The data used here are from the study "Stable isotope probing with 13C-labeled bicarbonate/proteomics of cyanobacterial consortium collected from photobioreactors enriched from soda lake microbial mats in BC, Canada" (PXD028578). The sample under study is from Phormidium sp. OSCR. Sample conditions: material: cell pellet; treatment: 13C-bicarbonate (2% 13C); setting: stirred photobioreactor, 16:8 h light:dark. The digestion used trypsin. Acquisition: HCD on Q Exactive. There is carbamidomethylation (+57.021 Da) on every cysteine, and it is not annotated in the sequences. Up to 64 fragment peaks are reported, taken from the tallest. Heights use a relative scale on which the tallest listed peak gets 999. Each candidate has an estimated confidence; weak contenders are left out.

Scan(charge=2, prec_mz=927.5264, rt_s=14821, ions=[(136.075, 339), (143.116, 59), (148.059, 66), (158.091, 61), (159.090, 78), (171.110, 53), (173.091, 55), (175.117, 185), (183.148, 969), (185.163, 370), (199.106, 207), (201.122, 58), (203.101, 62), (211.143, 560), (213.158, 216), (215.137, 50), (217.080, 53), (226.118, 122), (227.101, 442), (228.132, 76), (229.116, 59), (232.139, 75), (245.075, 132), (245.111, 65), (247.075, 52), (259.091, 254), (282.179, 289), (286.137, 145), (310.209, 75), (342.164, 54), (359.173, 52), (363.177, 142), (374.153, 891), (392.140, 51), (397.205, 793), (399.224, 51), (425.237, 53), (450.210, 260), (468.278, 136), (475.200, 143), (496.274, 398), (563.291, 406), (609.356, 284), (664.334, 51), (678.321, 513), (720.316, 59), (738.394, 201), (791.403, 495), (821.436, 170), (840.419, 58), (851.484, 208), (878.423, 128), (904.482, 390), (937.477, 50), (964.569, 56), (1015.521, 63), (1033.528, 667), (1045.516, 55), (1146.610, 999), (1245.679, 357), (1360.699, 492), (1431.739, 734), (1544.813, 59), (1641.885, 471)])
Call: IVPIADVLELIDLSMGR [99%]
Modifications: none; Molecular formula: C83H144N20O25S; Error: +2.7 ppm; Bond coverage: 15 of 16; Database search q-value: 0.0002; Precursor neutral mass: 1853.038 Da; Order taken from the database: I1-V2
Identified fragments:
158.091 y_1-NH3+
175.117 y_1+
183.148 int. PI-CO
185.163 a_2+
201.122 int. LS
211.143 int. PI
213.158 b_2+
229.116 int. ID
232.139 y_2+
282.179 int. PIA
286.137 int. ADV
310.209 b_3+
363.177 y_3+
397.205 int. PIAD
399.224 int. IADV
450.210 y_4+
496.274 int. PIADV
563.291 y_5+
609.356 b_6+
678.321 y_6+
791.403 y_7+
821.436 y_15++
904.482 y_8+
1015.521 y_9-H2O+
1033.528 y_9+
1146.610 y_10+
1245.679 y_11+
1360.699 y_12+
1431.739 y_13+
1544.813 y_14+
1641.885 y_15+